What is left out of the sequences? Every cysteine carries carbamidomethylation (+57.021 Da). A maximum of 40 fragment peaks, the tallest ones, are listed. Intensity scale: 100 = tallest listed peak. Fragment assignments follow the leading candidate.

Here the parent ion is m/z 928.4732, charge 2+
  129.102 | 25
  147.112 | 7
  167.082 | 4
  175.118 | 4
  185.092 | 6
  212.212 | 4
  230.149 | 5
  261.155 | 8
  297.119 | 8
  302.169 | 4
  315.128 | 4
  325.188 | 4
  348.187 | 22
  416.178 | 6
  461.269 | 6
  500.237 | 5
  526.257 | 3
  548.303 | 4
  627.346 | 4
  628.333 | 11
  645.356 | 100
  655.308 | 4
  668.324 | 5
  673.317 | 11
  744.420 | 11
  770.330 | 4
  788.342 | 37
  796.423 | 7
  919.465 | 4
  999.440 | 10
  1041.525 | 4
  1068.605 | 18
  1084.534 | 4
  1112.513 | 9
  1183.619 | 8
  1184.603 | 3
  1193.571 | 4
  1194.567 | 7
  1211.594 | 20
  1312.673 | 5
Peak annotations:
147.112 y1 +K
261.155 y2 +N
348.187 y3 +S
461.269 y4 +I
548.303 y5 +S
645.356 y6 +P
744.420 y7 +V
1068.605 y10 +PNL
1183.619 y11 +D
1312.673 y12 +E
315.128 b4
416.178 b5 +T
673.317 b7 +KE
788.342 b8 +D
999.440 b10 +PN
1112.513 b11 +L
1211.594 b12 +V
129.102 y1-H2O
627.346 y6-H2O
628.333 y6-NH3
297.119 b4-H2O
526.257 b6-H2O
655.308 b7-H2O
770.330 b8-H2O
1193.571 b12-H2O
1194.567 b12-NH3
919.465 p-H2O++
167.082 internal PS-H2O
185.092 internal PS
230.149 internal TK
325.188 internal PNL
Sequences that fit: {"[Formyl]-AASGTKEDPNLVPSISNK": 0.60, "AAS[Formyl]GTKEDPNLVPSISNK": 0.25}
Positional isomers that this scan does not fully resolve.
Observed mass: 1854.932 Da

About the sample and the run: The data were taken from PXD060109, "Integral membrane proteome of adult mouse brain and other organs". The material is from Mus musculus. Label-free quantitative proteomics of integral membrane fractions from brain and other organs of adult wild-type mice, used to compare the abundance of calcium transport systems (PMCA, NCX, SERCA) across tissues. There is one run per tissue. Sample details: genotype: wild type; material: heart; extract: integral membrane fraction (carbonate-extracted); time: adult. Proteins were proteolysed with trypsin.